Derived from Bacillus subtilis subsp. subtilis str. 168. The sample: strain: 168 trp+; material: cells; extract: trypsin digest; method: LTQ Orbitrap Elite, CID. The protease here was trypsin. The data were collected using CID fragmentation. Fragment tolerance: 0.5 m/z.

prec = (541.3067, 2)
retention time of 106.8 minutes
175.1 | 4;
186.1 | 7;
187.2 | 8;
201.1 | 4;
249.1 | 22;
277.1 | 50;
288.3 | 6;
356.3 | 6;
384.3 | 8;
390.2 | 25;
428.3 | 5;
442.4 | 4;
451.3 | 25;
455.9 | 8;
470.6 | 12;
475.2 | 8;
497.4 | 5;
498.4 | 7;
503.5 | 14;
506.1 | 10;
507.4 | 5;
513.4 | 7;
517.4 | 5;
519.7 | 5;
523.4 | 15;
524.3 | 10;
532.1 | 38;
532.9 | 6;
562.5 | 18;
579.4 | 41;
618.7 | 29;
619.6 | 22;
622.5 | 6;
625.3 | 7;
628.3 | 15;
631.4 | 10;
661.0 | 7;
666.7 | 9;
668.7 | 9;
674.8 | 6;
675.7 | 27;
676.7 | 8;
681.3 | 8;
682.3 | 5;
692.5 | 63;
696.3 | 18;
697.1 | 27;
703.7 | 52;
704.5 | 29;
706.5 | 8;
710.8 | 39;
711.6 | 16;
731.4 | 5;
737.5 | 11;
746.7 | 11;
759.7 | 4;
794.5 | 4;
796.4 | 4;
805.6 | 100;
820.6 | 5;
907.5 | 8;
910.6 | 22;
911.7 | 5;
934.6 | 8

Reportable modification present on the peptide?
No.

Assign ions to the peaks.
175.1  y1
288.3  y2
451.3  y3
579.4  y4
692.5  y5
805.6  y6
934.6  y7
277.1  b2
390.2  b3
503.5  b4
631.4  b5
794.5  b6
907.5  b7
249.1  a2
532.1  parent-H2O 2+

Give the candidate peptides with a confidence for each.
{"FEILQYIR": 0.99}

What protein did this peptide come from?
Central glycolytic genes regulator (cggR, O32253), residues 23 to 30.

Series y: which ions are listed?
y1, y2, y3, y4, y5, y6 and y7.

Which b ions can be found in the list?
b2, b3, b4, b5, b6 and b7.

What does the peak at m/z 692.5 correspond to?
m/z 692.5: y5, the last 5 residues (LQYIR), charge 1+.